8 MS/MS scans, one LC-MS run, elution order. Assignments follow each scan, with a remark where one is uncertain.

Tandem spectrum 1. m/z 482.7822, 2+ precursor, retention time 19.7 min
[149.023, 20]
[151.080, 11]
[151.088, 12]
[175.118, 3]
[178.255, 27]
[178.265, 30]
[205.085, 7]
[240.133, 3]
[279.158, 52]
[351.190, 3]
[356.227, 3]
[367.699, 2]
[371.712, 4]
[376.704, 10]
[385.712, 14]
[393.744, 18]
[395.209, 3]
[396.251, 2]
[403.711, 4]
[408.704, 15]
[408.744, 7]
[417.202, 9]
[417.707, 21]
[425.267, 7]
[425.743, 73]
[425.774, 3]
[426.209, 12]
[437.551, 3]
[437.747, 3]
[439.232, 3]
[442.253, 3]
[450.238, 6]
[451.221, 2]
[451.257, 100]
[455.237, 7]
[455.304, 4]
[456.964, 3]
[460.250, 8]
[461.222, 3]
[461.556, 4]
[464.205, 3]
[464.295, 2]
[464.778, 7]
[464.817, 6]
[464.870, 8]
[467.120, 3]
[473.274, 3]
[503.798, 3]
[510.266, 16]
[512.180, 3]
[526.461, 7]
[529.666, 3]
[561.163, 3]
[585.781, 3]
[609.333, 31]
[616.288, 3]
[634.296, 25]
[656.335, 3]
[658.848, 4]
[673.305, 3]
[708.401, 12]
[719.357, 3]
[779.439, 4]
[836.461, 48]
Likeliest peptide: KGAVVATYR - confident
Molecular formula: C43H73N13O12; Theoretical neutral mass: 963.5502 Da; Precursor error: -0.3 ppm; Matched intensity: 17%
What each peak is:
* 175.118 = y1
* 240.133 = b3-NH3
* 356.227 = b4
* 439.232 = y3
* 510.266 = y4
* 609.333 = y5
* 708.401 = y6
* 779.439 = y7
* 836.461 = y8

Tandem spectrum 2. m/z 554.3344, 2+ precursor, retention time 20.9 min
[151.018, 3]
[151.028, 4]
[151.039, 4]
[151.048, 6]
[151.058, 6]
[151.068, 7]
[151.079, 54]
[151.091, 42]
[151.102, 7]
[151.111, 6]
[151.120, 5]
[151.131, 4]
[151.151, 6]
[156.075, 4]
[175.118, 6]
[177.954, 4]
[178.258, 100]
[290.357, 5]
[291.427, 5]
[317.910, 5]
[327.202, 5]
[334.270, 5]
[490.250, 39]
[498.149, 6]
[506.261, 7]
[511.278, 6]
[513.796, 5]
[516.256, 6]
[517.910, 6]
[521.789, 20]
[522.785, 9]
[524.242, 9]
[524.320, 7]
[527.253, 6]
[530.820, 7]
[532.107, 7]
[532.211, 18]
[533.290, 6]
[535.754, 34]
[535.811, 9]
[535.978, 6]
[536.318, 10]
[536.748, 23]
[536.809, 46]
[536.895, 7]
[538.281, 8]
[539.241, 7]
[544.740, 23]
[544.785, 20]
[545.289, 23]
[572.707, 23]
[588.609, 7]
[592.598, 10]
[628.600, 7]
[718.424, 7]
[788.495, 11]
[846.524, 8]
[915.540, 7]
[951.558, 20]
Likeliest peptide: RYSVIVKSR - leaning
What each peak is:
* 175.118 = y1
* 718.424 = b6
* 788.495 = y7
* 846.524 = b7
* 915.540 = b8-H2O
* 951.558 = y8

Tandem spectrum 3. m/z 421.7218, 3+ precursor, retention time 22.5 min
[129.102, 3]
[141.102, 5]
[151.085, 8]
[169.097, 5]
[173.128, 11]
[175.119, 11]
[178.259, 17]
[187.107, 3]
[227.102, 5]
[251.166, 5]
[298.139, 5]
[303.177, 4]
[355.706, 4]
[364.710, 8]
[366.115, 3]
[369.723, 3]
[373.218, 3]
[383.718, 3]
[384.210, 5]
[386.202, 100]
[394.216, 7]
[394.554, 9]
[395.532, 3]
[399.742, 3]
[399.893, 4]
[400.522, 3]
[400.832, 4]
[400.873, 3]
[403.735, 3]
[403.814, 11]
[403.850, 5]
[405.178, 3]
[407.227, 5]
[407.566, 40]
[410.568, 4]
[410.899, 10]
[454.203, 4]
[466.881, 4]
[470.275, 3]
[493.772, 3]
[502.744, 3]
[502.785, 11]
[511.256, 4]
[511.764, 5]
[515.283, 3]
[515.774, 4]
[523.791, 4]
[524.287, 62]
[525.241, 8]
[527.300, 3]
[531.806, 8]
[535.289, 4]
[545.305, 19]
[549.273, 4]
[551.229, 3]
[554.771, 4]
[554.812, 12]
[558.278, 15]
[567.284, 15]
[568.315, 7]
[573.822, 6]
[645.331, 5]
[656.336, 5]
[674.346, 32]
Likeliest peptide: not identified

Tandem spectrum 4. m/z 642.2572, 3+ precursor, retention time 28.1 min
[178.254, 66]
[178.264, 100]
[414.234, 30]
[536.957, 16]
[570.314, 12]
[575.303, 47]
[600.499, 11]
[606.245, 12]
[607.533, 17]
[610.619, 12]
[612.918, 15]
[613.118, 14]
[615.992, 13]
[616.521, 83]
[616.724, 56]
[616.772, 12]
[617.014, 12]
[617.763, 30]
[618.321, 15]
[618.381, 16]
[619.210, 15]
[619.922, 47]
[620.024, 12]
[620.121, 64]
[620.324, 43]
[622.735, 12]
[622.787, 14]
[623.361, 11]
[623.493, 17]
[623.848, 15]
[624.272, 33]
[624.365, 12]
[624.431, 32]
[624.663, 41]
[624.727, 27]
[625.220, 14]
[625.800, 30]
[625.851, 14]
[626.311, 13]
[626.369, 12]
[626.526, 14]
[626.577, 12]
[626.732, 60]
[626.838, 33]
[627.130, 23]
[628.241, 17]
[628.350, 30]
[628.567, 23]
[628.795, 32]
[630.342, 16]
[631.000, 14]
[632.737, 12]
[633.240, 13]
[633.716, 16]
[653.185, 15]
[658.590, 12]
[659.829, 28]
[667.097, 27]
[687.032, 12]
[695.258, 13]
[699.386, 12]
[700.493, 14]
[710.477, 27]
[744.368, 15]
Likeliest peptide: no confident match

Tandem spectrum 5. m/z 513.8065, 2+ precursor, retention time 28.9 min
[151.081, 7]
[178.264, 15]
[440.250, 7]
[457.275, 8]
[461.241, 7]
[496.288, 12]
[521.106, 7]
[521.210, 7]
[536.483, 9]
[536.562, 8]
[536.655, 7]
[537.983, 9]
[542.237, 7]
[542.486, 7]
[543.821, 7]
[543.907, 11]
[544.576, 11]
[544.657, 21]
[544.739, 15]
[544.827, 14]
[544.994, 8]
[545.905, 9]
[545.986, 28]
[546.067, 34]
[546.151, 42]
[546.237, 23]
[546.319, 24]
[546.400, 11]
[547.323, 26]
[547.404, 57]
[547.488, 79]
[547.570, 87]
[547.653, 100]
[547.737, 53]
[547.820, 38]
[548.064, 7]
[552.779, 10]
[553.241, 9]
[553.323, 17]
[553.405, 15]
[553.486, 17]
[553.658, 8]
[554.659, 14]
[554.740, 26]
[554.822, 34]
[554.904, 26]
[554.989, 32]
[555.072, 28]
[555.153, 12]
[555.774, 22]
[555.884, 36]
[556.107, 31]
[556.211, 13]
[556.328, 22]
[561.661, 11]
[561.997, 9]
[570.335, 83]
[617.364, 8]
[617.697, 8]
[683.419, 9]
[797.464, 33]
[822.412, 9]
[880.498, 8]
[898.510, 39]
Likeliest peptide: KTNLPALNR - fairly confident
Molecular formula: C44H79N15O13; Theoretical neutral mass: 1025.5982 Da; Precursor error: +0.3 ppm; Matched intensity: 13%
What each peak is:
* 440.250 = b4-NH3
* 457.275 = b4
* 570.335 = y5
* 683.419 = y6
* 797.464 = y7
* 880.498 = y8-H2O
* 898.510 = y8

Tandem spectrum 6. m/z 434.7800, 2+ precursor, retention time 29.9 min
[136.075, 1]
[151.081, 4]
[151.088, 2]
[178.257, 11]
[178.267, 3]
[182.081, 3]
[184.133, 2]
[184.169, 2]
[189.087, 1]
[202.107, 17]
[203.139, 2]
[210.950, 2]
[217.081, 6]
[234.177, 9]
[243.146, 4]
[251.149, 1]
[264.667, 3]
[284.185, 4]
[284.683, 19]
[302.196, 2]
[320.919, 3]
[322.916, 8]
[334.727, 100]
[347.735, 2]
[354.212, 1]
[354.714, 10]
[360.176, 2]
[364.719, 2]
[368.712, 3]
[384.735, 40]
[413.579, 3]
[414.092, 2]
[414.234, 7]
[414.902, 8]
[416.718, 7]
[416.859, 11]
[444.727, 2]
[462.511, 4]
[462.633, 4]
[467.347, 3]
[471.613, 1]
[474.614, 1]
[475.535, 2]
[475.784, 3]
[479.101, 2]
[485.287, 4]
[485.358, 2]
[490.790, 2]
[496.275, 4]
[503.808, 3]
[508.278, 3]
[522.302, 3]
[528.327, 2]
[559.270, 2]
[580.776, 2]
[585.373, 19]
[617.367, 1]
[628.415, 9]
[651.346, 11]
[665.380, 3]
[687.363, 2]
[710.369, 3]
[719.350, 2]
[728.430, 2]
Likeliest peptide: none found

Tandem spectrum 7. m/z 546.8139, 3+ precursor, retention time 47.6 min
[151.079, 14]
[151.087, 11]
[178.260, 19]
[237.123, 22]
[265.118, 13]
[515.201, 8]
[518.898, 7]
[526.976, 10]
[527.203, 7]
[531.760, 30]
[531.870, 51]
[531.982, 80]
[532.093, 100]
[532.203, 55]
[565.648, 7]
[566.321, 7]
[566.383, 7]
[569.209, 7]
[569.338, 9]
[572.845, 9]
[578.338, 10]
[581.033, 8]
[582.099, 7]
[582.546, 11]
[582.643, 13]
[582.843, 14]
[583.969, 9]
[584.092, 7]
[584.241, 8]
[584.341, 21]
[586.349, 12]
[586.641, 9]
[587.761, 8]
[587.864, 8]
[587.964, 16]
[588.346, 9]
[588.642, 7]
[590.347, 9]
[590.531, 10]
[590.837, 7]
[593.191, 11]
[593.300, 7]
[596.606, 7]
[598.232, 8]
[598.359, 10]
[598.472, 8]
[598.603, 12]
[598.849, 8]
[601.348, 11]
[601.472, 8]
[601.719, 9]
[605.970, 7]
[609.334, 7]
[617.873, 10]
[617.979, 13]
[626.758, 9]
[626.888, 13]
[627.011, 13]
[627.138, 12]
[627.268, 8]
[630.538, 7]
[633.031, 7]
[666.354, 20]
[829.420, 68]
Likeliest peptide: unidentified

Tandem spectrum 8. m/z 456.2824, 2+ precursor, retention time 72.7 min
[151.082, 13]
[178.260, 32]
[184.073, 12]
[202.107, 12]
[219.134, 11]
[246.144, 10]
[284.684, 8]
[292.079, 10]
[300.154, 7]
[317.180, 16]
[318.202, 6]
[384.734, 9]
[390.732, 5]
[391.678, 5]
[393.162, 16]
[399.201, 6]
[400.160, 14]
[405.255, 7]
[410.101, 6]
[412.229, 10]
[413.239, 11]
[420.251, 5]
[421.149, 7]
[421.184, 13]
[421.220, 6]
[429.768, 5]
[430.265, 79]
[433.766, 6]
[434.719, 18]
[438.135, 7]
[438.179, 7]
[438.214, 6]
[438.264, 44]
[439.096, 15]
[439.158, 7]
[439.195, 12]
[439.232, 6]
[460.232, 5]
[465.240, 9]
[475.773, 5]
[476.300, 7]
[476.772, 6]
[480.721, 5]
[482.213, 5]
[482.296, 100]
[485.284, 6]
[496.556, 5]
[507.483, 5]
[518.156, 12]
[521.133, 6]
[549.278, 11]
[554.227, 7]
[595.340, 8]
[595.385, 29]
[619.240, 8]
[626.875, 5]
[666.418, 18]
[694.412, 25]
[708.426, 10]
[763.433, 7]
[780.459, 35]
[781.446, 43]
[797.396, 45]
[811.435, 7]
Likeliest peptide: LPTAVIANL - leaning
What each peak is:
* 246.144 = y2
* 300.154 = y3-NH3
* 317.180 = y3
* 413.239 = y4-NH3
* 430.265 = y4
* 482.296 = b5
* 595.385 = b6
* 666.418 = b7
* 763.433 = b8-NH3
* 780.459 = b8
* 781.446 = y8-NH3

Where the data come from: The origin of the sample is Homo sapiens. The peptides were analyzed without enzymatic digestion. Fragment spectra were generated by CID and measured on Orbitrap Fusion Lumos.